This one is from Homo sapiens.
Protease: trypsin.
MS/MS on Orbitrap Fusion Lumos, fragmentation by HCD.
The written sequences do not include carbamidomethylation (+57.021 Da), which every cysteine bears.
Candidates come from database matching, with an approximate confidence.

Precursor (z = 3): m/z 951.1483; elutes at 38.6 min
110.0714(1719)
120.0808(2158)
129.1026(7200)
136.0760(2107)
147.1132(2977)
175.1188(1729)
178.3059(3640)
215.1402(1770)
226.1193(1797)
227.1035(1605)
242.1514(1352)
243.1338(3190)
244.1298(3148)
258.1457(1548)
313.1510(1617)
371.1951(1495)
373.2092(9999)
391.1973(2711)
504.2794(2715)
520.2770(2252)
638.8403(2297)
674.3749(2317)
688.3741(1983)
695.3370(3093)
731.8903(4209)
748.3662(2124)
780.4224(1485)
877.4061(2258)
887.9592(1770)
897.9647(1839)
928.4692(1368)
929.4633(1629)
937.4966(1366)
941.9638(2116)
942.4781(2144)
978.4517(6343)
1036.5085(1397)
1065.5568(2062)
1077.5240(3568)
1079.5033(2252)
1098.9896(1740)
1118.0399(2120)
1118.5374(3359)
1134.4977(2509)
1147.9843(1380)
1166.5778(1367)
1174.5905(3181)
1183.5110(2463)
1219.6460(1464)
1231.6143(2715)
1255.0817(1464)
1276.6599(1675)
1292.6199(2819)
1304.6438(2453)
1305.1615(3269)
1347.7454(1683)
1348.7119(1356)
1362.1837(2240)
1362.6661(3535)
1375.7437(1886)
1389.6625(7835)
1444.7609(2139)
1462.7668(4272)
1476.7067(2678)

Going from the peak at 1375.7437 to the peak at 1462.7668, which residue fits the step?
The match is serine (S): gap 87.0231, residue mass 87.0320.

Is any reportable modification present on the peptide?
No.

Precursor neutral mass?
2850.423 Da, obtained as 3 × (m/z − 1.00728).

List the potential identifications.
KDFIIYREPNVSPSQVTENNFPEK (99%)

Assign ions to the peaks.
120.08 = immonium F, 129.10 = y1-18, 136.08 = immonium Y, 147.11 = y1, 226.12 = b2-18, 227.10 = b2-17, 244.13 = b2, 258.15 = y2-18, 313.15 = PSQ internal, 371.20 = VSPS internal, 373.21 = y3, 391.20 = b3, 504.28 = b4, 520.28 = y4, 638.84 = b10^2, 688.37 = b11^2, 695.34 = y12^2, 731.89 = b12^2, 748.37 = y6, 780.42 = b6, 877.41 = y7, 887.96 = b15^2, 937.50 = b16^2, 978.45 = y8, 1036.51 = y18^2, 1065.56 = b8, 1077.52 = y9, 1118.04 = y19^2, 1118.54 = y19^2 M+1, 1166.58 = b20^2, 1174.59 = y20^2, 1231.61 = b21-17^2, 1276.66 = b10, 1292.62 = y11, 1304.64 = y22^2, 1347.75 = a11, 1362.18 = y23^2, 1375.74 = b11, 1389.66 = y12, 1444.76 = b12-18, 1462.77 = b12, 1476.71 = y13

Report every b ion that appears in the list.
b2, b3, b4, b6, b8, b10, b11, b12, b15, b16 and b20.

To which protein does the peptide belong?
OTU domain-containing protein 4 (OTUD4, Q01804), residues 115 to 138.

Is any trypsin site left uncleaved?
The number of missed sites is 2: after K1 and R7.

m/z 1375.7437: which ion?
The peak at m/z 1375.7437 is assigned to b11, which represents the first 11 residues (KDFIIYREPNV), charge 1+.